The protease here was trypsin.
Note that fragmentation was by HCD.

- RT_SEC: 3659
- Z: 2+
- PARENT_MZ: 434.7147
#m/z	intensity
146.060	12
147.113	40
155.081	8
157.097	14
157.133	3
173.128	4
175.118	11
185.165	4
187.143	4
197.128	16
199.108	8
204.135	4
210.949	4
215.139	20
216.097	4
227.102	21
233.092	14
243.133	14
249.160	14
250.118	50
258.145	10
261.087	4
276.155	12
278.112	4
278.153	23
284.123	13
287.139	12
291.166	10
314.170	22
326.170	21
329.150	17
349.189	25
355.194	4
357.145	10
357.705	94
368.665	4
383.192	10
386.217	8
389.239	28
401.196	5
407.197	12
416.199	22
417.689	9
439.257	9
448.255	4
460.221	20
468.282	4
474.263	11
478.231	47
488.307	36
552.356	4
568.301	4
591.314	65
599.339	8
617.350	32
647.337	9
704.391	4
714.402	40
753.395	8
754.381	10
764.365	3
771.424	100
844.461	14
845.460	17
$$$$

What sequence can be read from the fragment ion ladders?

Since the precursor at m/z 434.7147 has charge 2+, its neutral mass is 867.415 Da.

y series read C-terminus first; origin at water plus a proton (19.018):
y1 147.113: +128.095 = K
y2 278.153: +131.040 = M
y3 349.189: +71.036 = A
y4 478.231: +129.042 = E
y5 591.314: +113.083 = L/I
y6 754.381: +163.067 = Y
From the last y ion to the intact peptide (MH+): 114.04 = N

With a calculated mass of 867.416 Da, NYIEAMK is the matched peptide. The ladders do not distinguish L from I.

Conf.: 99%
What each peak is: 147.11 [y1], 278.15 [y2], 349.19 [y3], 478.23 [y4], 591.31 [y5], 754.38 [y6], 278.11 [b2], 460.22 [y4-H2O], 261.09 [b2-NH3], 250.12 [a2], 314.17 [internal-IEA]